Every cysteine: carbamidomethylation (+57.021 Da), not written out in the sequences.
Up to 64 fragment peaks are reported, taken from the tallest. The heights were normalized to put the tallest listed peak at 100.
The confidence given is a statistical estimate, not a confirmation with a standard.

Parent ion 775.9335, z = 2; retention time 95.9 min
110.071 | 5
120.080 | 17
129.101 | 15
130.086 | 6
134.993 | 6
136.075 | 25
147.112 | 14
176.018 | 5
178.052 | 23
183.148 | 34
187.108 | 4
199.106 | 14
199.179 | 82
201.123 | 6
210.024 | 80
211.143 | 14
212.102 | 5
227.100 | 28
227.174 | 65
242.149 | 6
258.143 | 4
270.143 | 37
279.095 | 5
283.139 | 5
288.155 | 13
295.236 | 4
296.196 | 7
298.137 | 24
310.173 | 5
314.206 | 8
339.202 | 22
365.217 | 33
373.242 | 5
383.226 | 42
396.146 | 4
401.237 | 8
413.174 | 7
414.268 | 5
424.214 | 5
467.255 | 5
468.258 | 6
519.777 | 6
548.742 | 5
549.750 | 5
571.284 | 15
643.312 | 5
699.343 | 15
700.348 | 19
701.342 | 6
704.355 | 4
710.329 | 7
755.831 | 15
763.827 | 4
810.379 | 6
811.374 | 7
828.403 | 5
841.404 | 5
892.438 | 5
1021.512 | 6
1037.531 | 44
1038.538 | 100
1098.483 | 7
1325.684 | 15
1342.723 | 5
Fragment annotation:
120.08: Imm-F
129.10: y1-H2O
130.09: y1-NH3
136.08: Imm-Y
147.11: y1
199.18: a2
227.17: b2
270.14: int. ISS-H2O
288.16: int. ISS
296.20: b3-H2O
310.17: y2
314.21: b3
339.20: int. PLQ
373.24: a4
383.23: b4-H2O
401.24: b4
424.21: y3
467.26: int. PLQGA
571.28: y4
699.34: y6
810.38: y7-NH3
1037.53: y9
Possible peptides:
#1 LISSIPLQGAFNYK [99%]
Modified residues: none | Formula: C73H115N17O20 | Precursor mass error: +1.3 ppm | Explained intensity: 45% | Cleavages seen: 9 of 13 | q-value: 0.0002 | From protein: Prolactin-inducible protein (PIP, P12273) | Organism: Homo sapiens | Residues whose order the peaks leave open: P6-Q8, G9-A10

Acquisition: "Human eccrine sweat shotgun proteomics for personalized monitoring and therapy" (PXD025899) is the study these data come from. Taxonomy: Homo sapiens. Experimental condition: run type: pooled QC. Peptides were produced with trypsin as the protease. Acquired on Q Exactive Plus with HCD.